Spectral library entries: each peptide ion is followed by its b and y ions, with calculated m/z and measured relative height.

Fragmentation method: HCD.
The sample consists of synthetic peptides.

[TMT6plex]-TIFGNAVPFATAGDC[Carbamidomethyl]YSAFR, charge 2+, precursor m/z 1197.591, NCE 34
175.119	13	y1
322.187	2	y2
331.218	39	b1
393.224	3	y3
444.302	43	b2
480.257	4	y4
591.370	25	b3
643.320	3	y5
648.392	11	b4
762.435	32	b5
803.350	49	y6
833.472	80	b6
932.540	100	b7
975.399	8	y8
1046.436	6	y9
1147.484	7	y10
1218.521	7	y11
1247.699	4	b10
1348.746	2	b11
1365.589	3	y12
1462.642	59	y13
1561.710	7	y14
1803.812	4	y17
1950.880	3	y18

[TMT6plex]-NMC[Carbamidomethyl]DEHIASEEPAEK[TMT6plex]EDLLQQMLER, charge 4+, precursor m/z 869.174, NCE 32
175.119	9	y1
508.710	100	b6(2+)
565.252	26	b7(2+)
600.771	21	b8(2+)
635.284	9	b3
644.287	4	b9(2+)
676.345	2	y5
708.808	4	b10(2+)
750.311	28	b4
773.329	15	b11(2+)
804.403	4	y6
816.453	6	y11(2+)
879.354	47	b5
880.974	2	y12(2+)
908.795	2	y21(3+)
916.493	2	y13(2+)
917.487	4	y7
965.019	47	y14(2+)
1016.413	11	b6
1029.541	13	y15(2+)
1030.571	17	y8
1094.062	11	y16(2+)
1137.578	32	y17(2+)
1145.598	2	y9
1173.096	74	y18(2+)
1229.638	19	y19(2+)

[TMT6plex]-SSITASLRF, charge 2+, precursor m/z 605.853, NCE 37
166.086	8	y1
317.202	21	b1
322.187	6	y2
404.234	24	b2
435.271	6	y3
517.318	46	b3
522.303	7	y4
523.314	60	b8(2+)
593.341	11	y5
618.366	57	b4
689.403	64	b5
694.388	22	y6
776.435	100	b6
807.472	15	y7
889.519	25	b7
894.504	32	y8

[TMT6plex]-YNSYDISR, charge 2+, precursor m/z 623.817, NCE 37
175.119	61	y1
262.151	10	y2
375.235	100	y3
393.234	23	b1
490.262	4	y4
507.276	9	b2
594.308	6	b3
653.325	4	y5
740.357	91	y6
757.372	4	b4
854.400	5	y7
872.399	39	b5
985.483	4	b6

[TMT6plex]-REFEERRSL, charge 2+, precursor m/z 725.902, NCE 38
375.235	43	y3
386.271	37	b1
515.314	16	b2
531.336	46	y4
538.788	16	b6(2+)
616.839	100	b7(2+)
660.354	60	b8(2+)
791.425	54	b4
920.468	45	b5
936.490	12	y7
1065.532	11	y8
1076.569	14	b6

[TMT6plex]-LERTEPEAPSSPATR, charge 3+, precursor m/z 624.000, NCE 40
175.119	100	y1
276.167	11	y2
314.703	22	b3(2+)
343.254	16	b1
347.204	4	y3
358.190	8	y7(2+)
429.748	44	b5(2+)
444.257	32	y4
472.297	20	b2
478.274	12	b6(2+)
531.289	24	y5
578.314	27	b8(2+)
618.321	44	y6
626.840	11	b9(2+)
670.356	24	b10(2+)
713.872	26	b11(2+)
715.373	89	y7
762.399	8	b12(2+)
786.410	61	y8
797.917	8	b13(2+)
848.441	11	b14(2+)
915.453	12	y9
1012.506	72	y10
1084.584	19	b7
1141.548	5	y11
1155.621	11	b8
1242.596	9	y12

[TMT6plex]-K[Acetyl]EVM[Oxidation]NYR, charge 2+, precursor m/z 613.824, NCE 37
175.119	90	y1
338.182	19	y2
388.215	8	b4(2+)
400.276	71	b1
452.225	18	y3
526.768	2	b6(2+)
529.318	100	b2
599.261	2	y4
628.387	86	b3
698.329	6	y5
775.422	14	b4
827.372	3	y6
889.465	11	b5

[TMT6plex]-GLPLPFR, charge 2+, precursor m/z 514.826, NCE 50
175.119	54	y1
287.192	61	b1
322.187	3	y2
400.276	100	b2
419.240	11	y3
497.328	11	b3
532.324	1	y4
610.413	9	b4
629.377	4	y5

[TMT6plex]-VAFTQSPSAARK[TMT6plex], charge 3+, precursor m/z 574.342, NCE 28
329.239	76	b1
337.729	7	y4(2+)
376.276	44	y1
400.276	44	b2
429.772	30	y6(2+)
473.288	14	y7(2+)
537.317	19	y8(2+)
547.344	41	b3
587.841	35	y9(2+)
648.392	19	b4
661.375	44	y10(2+)
673.375	16	b11(2+)
696.893	100	y11(2+)
776.450	19	b5
858.536	12	y6
863.482	28	b6
945.568	6	y7

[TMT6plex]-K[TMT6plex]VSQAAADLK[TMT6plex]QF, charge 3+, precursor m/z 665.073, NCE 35
166.086	11	y1
294.145	4	y2
294.218	13	b1(2+)
343.752	14	b2(2+)
387.268	28	b3(2+)
451.297	56	b4(2+)
486.816	67	b5(2+)
522.334	61	b6(2+)
557.853	25	b7(2+)
587.428	8	b1
615.366	100	b8(2+)
651.403	30	y3
671.908	16	b9(2+)
764.487	37	y4
850.537	5	b10(2+)
879.514	22	y5
901.587	5	b4
950.551	22	y6
972.624	6	b5
1021.588	16	y7
1043.661	6	b6
1092.625	11	y8
1229.725	11	b8
1307.716	5	y10
1406.784	4	y11

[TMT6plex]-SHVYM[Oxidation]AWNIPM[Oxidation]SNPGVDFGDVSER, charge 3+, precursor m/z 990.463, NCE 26
175.119	3	y1
304.162	2	y2
358.700	2	b4(2+)
391.194	5	y3
432.218	10	b5(2+)
454.261	3	b2
467.736	24	b6(2+)
490.262	9	y4
553.330	8	b3
560.776	13	b7(2+)
589.278	17	y11(2+)
605.289	2	y5
617.797	100	b8(2+)
646.299	2	y12(2+)
662.310	6	y6
674.339	67	b9(2+)
716.393	4	b4
796.384	2	b11(2+)
809.379	12	y7
811.859	61	y15(2+)
863.428	5	b5
868.401	6	y16(2+)
896.921	6	b13(2+)
924.406	15	y8
925.423	7	y17(2+)
934.465	10	b6
1023.474	5	y9
1080.496	4	y10
1120.545	5	b7
1177.548	38	y11
1234.588	11	b8
1291.591	4	y12
1347.672	27	b9
1378.623	4	y13
1622.712	16	y15

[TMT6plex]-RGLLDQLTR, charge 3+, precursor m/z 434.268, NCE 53
175.119	100	y1
193.639	38	b1(2+)
222.150	34	b2(2+)
276.167	32	y2
278.692	15	b3(2+)
335.234	13	b4(2+)
386.271	9	b1
389.251	15	y3
392.748	82	b5(2+)
443.293	8	b2
456.777	4	b6(2+)
517.309	20	y4
556.377	10	b3
632.336	8	y5
669.461	5	b4
745.420	3	y6
784.488	11	b5